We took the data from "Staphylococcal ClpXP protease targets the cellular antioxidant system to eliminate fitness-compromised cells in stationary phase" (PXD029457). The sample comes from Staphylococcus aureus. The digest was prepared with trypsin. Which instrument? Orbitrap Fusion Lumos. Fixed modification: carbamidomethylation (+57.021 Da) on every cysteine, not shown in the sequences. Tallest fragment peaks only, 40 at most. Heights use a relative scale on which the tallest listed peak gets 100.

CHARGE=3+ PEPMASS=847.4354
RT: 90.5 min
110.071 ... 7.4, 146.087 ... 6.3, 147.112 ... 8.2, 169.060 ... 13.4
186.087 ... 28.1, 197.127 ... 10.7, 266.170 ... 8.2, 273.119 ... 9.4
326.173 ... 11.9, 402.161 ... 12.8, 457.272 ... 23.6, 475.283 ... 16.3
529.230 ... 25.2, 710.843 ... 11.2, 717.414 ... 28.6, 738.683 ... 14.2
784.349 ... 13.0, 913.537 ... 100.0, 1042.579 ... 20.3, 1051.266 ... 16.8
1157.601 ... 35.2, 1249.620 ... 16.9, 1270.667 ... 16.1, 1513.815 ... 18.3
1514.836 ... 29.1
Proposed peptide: ANSEVFELHGSVIDEPVEIQSIK
Estimated probability: 99%
Molecular formula: C112H178N28O39; Precursor mass error: +1.5 ppm; Intensity explained: 72%; Bond coverage: 11 of 22; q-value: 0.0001; Source protein: DNA-directed RNA polymerase subunit beta (rpoB, Q932F8); Peptide ends: one end was not made by the enzyme
Peak assignments:
110.071	immonium H
147.112	y1
169.060	b2-NH3
186.087	b2
197.127	PV internal
273.119	b3
326.173	EPV internal
402.161	b4
457.272	y8++
475.283	y4
717.414	y6
913.537	y8
1042.579	y9
1157.601	y10
1270.667	y11
1513.815	y14